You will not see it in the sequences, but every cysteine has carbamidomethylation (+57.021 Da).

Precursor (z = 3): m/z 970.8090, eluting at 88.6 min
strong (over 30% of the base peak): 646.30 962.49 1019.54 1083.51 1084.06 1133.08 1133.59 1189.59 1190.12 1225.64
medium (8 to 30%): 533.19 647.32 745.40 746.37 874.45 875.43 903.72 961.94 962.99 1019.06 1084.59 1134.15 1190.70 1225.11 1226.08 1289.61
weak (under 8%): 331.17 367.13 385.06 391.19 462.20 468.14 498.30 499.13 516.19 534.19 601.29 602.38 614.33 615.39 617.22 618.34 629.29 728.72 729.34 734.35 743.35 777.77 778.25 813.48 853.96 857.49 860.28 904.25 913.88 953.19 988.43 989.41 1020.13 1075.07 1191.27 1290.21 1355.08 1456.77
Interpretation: AMMQAIVENPSLASTYRPTSVTCVQR
Assignment confidence: almost certain, 99%
Elemental formula: C122H204N36O40S3 | Error: -5.0 ppm | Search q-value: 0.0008 | Neutral mass: 2909.405 Da
Assigned peaks:
602.38 y_10^2
734.35 y_12^2
778.25 y_13^2
813.48 y_14^2
961.94 y_17^2
1019.06 y_18^2
1083.51 y_19^2
1133.08 y_20^2
1189.59 y_21^2
1225.11 y_22^2
1289.61 y_23^2
903.72 y_24^3
462.20 b_4
533.19 b_5
646.30 b_6
745.40 b_7
874.45 b_8
988.43 b_9
516.19 b_5-NH3
629.29 b_6-NH3
857.49 b_8-NH3
618.34 a_6
534.19 b_5 iso1
647.32 b_6 iso1
746.37 b_7 iso1
875.43 b_8 iso1
989.41 b_9 iso1

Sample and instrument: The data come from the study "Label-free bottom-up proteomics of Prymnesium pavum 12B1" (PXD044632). Sample: Prymnesium parvum. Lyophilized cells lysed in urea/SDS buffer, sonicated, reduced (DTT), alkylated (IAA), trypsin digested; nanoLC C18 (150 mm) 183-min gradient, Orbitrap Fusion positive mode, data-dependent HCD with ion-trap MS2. Conditions of this sample: strain: 12B1; material: lyophilized cell pellet; extract: tryptic peptides (urea/SDS lysate). Enzyme used for proteolysis: trypsin. These are CID spectra acquired on Orbitrap Fusion. Fragments were measured at unit resolution, so match them within 0.5 m/z.